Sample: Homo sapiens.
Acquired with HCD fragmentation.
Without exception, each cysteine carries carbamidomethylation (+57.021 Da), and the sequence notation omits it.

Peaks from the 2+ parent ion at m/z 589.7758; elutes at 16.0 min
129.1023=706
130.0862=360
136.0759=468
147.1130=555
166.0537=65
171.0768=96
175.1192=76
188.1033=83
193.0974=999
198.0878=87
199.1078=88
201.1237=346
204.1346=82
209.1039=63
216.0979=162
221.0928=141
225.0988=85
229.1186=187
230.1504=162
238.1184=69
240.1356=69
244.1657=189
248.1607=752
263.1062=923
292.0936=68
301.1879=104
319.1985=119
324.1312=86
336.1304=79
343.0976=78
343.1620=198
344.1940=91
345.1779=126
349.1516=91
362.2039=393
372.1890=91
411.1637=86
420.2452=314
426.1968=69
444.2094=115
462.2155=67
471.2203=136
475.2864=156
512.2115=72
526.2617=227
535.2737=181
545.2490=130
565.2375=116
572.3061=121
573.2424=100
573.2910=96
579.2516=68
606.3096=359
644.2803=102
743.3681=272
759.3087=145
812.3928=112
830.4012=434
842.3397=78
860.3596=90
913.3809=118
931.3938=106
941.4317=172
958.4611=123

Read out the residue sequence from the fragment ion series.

Neutral mass 1177.537 Da (precursor m/z 589.7758, 2+).

The y ions, taken from the C-terminus, build up from water plus a proton (19.018):
y1 147.1130: +128.0952 = K
y2 248.1607: +101.0477 = T
y3 319.1985: +71.0378 = A
y4 420.2452: +101.0467 = T
y5 535.2737: +115.0285 = D
y6 606.3096: +71.0359 = A
y7 743.3681: +137.0585 = H
y8 830.4012: +87.0331 = S
y9 958.4611: +128.0599 = Q
Going from the last y ion to the whole peptide (MH+): 220.08 = tentatively G + Y, order unknown

The b ions, taken from the N-terminus, build up from a proton (1.007):
b2 221.0928: +220.0855 = tentatively G + Y, order unknown
b3 349.1516: +128.0588 = Q
b5 573.2424: +224.0908 = tentatively H + S, order unknown
b6 644.2803: +71.0379 = A
b7 759.3087: +115.0284 = D
b8 860.3596: +101.0509 = T
b9 931.3938: +71.0342 = A
From the final b ion to the whole peptide (MH+ minus water): 229.14 = tentatively K + T, order unknown

These steps get as far as [220.0855 Da]QSHADTATK, leaving the gaps open.

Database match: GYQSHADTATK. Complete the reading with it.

The gap of 220.0855 is GY, calculated 220.085.
Total: 1177.536 Da calculated, 1177.537 Da from the precursor.

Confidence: 0.99
Annotated peaks: y1-H2O = 129.1023; y1-NH3 = 130.0862; imm Y = 136.0759; y1 = 147.1130; int. QS-CO = 188.1033; a2 = 193.0974; int. QS-H2O = 198.0878; int. HA = 209.1039; int. QS = 216.0979; b2 = 221.0928; int. SH = 225.0988; y2-H2O = 230.1504; y2 = 248.1607; y3-H2O = 301.1879; y3 = 319.1985; int. HAD = 324.1312; b3 = 349.1516; y7++ = 372.1890; int. SHAD = 411.1637; y4 = 420.2452; y9-NH3++ = 471.2203; y5 = 535.2737; a5 = 545.2490; b5 = 573.2424; y6 = 606.3096; b6 = 644.2803; y7 = 743.3681; b7 = 759.3087; y8-H2O = 812.3928; y8 = 830.4012; b8-H2O = 842.3397; b8 = 860.3596; b9-H2O = 913.3809; b9 = 931.3938; y9-NH3 = 941.4317; y9 = 958.4611